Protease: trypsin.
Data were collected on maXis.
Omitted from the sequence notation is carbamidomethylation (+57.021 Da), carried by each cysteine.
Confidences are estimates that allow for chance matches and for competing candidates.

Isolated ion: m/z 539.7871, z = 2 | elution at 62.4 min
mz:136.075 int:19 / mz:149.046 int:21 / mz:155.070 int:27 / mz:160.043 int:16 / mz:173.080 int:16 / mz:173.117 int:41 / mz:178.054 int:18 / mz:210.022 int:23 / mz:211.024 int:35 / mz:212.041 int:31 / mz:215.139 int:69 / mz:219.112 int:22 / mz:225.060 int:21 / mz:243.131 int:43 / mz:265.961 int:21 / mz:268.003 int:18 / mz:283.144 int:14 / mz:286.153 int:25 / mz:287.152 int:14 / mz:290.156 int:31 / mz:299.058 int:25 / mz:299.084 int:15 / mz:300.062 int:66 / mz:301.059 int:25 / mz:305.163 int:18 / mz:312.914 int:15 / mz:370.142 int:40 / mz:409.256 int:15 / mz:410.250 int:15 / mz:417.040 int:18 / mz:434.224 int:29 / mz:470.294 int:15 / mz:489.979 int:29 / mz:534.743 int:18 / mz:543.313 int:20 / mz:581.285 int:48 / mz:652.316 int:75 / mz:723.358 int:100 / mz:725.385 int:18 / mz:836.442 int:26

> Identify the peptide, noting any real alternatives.
ELLAAFMQR
Match probability: 0.99

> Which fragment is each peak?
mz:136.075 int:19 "unknown" / mz:149.046 int:21 "unknown" / mz:155.070 int:27 "unknown" / mz:160.043 int:16 "unknown" / mz:173.080 int:16 "unknown" / mz:173.117 int:41 "unknown" / mz:178.054 int:18 "unknown" / mz:210.022 int:23 "unknown" / mz:211.024 int:35 "unknown" / mz:212.041 int:31 "unknown" / mz:215.139 int:69 "a2" / mz:219.112 int:22 "unknown" / mz:225.060 int:21 "unknown" / mz:243.131 int:43 "b2" / mz:265.961 int:21 "unknown" / mz:268.003 int:18 "unknown" / mz:283.144 int:14 "unknown" / mz:286.153 int:25 "y2-NH3" / mz:287.152 int:14 "unknown" / mz:290.156 int:31 "unknown" / mz:299.058 int:25 "unknown" / mz:299.084 int:15 "unknown" / mz:300.062 int:66 "unknown" / mz:301.059 int:25 "unknown" / mz:305.163 int:18 "unknown" / mz:312.914 int:15 "unknown" / mz:370.142 int:40 "unknown" / mz:409.256 int:15 "unknown" / mz:410.250 int:15 "unknown" / mz:417.040 int:18 "unknown" / mz:434.224 int:29 "y3" / mz:470.294 int:15 "unknown" / mz:489.979 int:29 "unknown" / mz:534.743 int:18 "unknown" / mz:543.313 int:20 "unknown" / mz:581.285 int:48 "y4" / mz:652.316 int:75 "y5" / mz:723.358 int:100 "y6" / mz:725.385 int:18 "unknown" / mz:836.442 int:26 "y7"

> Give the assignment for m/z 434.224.
The peak at m/z 434.224 belongs to y3, i.e. the last 3 residues (MQR), charge 1+.